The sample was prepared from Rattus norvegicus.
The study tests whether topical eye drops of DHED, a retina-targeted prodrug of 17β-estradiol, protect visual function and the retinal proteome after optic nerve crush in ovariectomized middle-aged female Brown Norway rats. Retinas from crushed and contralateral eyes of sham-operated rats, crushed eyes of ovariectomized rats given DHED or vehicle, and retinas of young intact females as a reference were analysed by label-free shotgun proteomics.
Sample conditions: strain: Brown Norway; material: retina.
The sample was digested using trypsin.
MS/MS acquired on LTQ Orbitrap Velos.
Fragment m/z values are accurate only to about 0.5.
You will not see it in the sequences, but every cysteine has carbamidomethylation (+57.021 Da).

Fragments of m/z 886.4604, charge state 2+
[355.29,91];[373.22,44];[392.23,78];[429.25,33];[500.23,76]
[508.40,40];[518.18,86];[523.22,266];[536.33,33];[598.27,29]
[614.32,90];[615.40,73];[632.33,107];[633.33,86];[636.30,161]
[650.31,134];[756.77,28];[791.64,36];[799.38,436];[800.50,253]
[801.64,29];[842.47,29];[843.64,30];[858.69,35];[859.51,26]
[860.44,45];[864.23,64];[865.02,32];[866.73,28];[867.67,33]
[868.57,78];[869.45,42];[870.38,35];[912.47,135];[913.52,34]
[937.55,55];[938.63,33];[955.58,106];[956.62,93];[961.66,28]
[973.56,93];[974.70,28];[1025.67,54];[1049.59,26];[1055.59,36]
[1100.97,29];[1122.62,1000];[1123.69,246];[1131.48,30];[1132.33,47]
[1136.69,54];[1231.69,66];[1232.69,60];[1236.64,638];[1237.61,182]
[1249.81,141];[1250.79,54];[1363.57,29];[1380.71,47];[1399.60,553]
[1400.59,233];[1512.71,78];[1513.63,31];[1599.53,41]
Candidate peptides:
1) TASIYNPIIYIMMNK, very high
Elemental formula: C81H130N18O22S2
Calculated mass: 1770.9048 Da
Intensity explained: 80%
Backbone bonds with an ion: 10 of 14
Source protein: Rhodopsin (Rho, P51489)
Protein positions: 297-311
Protein's organism: Rattus norvegicus
Observed mass: 1770.906 Da
Order not fixed by the main ion series: T1-S3, M13-K15
Fragment matches: 355.29: b4-H2O, 373.22: b4, 392.23: y3, 508.40: a5, 518.18: b5-H2O, 523.22: y4, 536.33: b5, 632.33: b6-H2O, 636.30: y5, 650.31: b6, 799.38: y6, 800.50: y6 isotope, 842.47: b8-H2O, 860.44: b8, 912.47: y7, 913.52: y7 isotope, 955.58: b9-H2O, 973.56: b9, 974.70: b9 isotope, 1025.67: y8, 1122.62: y9, 1123.69: y9 isotope, 1136.69: b10, 1231.69: b11-H2O, 1236.64: y10, 1237.61: y10 isotope, 1249.81: b11, 1250.79: b11 isotope, 1380.71: b12, 1399.60: y11, 1400.59: y11 isotope, 1512.71: y12, 1513.63: y12 isotope